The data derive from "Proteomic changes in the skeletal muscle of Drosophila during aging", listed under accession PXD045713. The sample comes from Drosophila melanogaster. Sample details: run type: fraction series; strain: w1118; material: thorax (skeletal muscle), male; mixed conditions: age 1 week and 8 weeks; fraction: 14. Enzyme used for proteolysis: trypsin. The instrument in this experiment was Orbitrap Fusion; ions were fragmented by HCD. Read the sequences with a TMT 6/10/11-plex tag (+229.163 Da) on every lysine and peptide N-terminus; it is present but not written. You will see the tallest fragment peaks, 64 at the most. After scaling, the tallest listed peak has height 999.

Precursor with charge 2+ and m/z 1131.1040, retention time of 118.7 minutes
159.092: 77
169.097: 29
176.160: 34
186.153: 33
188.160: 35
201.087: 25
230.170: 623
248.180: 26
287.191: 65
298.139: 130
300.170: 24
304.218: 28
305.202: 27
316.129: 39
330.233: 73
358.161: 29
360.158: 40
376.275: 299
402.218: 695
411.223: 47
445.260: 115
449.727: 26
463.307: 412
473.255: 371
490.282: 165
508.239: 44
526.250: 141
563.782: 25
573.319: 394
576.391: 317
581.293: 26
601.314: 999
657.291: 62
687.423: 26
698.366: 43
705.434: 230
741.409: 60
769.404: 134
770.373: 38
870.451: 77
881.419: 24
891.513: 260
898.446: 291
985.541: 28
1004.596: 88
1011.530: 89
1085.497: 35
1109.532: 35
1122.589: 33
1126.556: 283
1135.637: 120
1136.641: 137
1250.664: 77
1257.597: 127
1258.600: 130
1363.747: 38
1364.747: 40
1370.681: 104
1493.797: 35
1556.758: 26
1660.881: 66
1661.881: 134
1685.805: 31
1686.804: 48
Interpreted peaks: y1 = 376.275 | y2 = 463.307 | y3 = 576.391 | y4 = 705.434 | y5 = 891.513 | y6 = 1004.596 | y7 = 1135.637 | y8 = 1250.664 | y9 = 1363.747 | y12 = 1660.881 | b1 = 287.191 | b2 = 402.218 | b3 = 473.255 | b4 = 601.314 | b5 = 698.366 | b6 = 769.404 | b7 = 898.446 | b8 = 1011.530 | b9 = 1126.556 | b10 = 1257.597 | b11 = 1370.681 | b12 = 1556.758 | b13 = 1685.805 | y4-H2O = 687.423 | b7-NH3 = 881.419 | b9-NH3 = 1109.532 | a3 = 445.260 | a4 = 573.319 | a6 = 741.409 | a7 = 870.451 | precursor-NH3 2+ = 1122.589 | int(PA) = 169.097 | int(AE) = 201.087 | int(PAE) = 298.139 | int(LW) = 300.170 | int(WE) = 316.129 | int(EID) = 358.161 | int(IDM) = 360.158 | int(PAEI) = 411.223 | int(PAEID) = 526.250 | int(PAEIDM) = 657.291 | Imm-W = 159.092 | tag ion = 230.170 | y7 isotope = 1136.641 | b10 isotope = 1258.600 | y9 isotope = 1364.747 | b13 isotope = 1686.804
Top hit: GDAQPAEIDMLWEISK, high
Formula: C95[13C]8H163N21[15N]2O31S
Calculated mass: 2260.1815 Da
Precursor mass error: +5.3 ppm
Share of listed intensity explained: 90%
Bonds covered: 15 of 15
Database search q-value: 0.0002
Source protein: NADH dehydrogenase [ubiquinone] flavoprotein 1, mitochondrial (ND-51, Q9VMI3)
Organism: Drosophila melanogaster
Precursor neutral mass: 2260.193 Da